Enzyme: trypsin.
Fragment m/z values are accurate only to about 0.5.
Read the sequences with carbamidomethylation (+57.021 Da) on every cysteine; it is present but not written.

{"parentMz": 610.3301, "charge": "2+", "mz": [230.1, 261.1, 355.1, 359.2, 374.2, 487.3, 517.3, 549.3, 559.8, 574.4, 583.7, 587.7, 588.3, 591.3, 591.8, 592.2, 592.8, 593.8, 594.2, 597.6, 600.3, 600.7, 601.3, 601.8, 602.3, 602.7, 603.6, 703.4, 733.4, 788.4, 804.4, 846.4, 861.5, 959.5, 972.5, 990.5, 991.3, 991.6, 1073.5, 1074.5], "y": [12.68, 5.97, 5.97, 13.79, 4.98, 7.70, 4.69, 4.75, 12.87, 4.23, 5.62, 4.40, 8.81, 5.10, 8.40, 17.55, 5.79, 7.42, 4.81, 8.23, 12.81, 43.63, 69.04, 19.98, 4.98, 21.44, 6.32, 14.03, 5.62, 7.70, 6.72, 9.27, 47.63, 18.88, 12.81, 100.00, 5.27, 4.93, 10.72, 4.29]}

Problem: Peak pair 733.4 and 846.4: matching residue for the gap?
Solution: Observed 113.0, residue mass 113.1, matched to leucine or isoleucine (L/I).

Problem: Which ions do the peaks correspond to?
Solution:
m/z 261.1: y2
m/z 374.2: y3
m/z 487.3: y4
m/z 703.4: y6
m/z 804.4: y7
m/z 861.5: y8
m/z 990.5: y9
m/z 559.8: y10^2
m/z 230.1: b2
m/z 359.2: b3
m/z 517.3: b5
m/z 733.4: b7
m/z 846.4: b8
m/z 959.5: b9
m/z 1073.5: b10
m/z 972.5: y9-H2O
m/z 601.3: prec-H2O^2
m/z 1074.5: b10 iso1

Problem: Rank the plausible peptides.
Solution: {"TKEGTSEILNK": 0.99}

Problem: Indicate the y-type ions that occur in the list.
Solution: y2, y3, y4, y6, y7, y8, y9 and y10.

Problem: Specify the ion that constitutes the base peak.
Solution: m/z 990.5 is due to y9, that is, the last 9 residues (EGTSEILNK), charge 1+.

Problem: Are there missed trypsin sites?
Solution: n = 1; after K2.

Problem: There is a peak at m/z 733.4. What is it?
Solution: m/z: 733.4 | Ion: b7 | Description: the first 7 residues (TKEGTSE), charge 1+